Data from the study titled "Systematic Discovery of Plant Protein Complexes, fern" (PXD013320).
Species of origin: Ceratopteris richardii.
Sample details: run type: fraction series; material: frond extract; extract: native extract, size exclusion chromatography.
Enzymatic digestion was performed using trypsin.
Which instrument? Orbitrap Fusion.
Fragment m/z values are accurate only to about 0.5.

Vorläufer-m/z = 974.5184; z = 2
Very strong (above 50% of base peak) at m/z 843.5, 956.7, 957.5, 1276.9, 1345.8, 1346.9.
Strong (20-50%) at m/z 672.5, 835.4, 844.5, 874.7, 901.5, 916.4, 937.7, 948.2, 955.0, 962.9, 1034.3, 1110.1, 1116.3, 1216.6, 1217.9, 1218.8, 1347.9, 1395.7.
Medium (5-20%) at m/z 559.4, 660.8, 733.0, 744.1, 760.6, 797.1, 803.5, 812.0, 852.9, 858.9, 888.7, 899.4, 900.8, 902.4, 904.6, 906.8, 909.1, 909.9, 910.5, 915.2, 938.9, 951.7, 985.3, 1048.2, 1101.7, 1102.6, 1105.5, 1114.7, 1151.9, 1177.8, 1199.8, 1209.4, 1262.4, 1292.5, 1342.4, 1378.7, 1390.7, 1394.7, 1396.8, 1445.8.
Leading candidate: FLENVEDTTQVLAELVK (confidence 99%)
Molecular formula: C87H142N20O30
Theoretical neutral mass: 1947.0201 Da
Precursor error: +1.1 ppm
Share of listed intensity explained: 16%
Cleavages seen: 6 of 16
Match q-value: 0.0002
Protein: cysteine--tRNA ligase (KP509_24G080700, A0A8T2RW75)
Protein's organism: Ceratopteris richardii
Observed mass: 1947.022 Da
Stretches of unproven order: F1-V5, Q10-V11, A13-K17
Matched peaks:
1345.8 y12+
1346.9 y12+ M+1
672.5 y6+
1216.6 y11+
1101.7 y10+
899.4 y8+
559.4 y5+